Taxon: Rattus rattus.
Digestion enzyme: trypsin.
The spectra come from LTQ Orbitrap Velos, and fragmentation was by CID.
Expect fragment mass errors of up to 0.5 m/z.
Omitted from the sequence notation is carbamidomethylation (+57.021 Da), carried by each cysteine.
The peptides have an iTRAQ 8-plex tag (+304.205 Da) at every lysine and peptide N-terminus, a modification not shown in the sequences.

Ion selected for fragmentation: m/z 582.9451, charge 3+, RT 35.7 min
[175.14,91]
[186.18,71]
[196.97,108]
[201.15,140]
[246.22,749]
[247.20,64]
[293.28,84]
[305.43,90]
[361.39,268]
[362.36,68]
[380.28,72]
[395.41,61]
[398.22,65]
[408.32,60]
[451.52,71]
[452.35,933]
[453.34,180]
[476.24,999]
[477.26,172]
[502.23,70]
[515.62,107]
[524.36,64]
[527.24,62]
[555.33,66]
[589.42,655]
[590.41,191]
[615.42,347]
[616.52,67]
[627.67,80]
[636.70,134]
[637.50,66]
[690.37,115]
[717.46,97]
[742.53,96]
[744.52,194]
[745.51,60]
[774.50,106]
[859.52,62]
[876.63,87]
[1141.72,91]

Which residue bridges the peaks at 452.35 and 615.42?
The difference is 163.07, which corresponds to tyrosine (Y), residue mass 163.06.

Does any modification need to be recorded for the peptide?
No modification to report.

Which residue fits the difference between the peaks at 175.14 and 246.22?
It works out to 71.08, which fits alanine (A) (residue mass 71.04).

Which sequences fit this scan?
1. FYEDNGQLDDAR (secure, 99%)

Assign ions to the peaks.
y4+ 476.24
b1+ 452.35
y2+ 246.22
y5+ 589.42
b2+ 615.42
y3+ 361.39
b3+ 744.52
y5+ isotope 590.41
b1+ isotope 453.34
y4+ isotope 477.26
b8++ 636.70
b6++ 515.62
y7+ 774.50
y6+ 717.46
b10-H2O++ 742.53
y1+ 175.14
y9++ 502.23
y3+ isotope 362.36
b2+ isotope 616.52
b4+ 859.52
b3+ isotope 745.51

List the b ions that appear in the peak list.
b1, b2, b3, b4, b6 and b8.

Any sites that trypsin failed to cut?
There are none.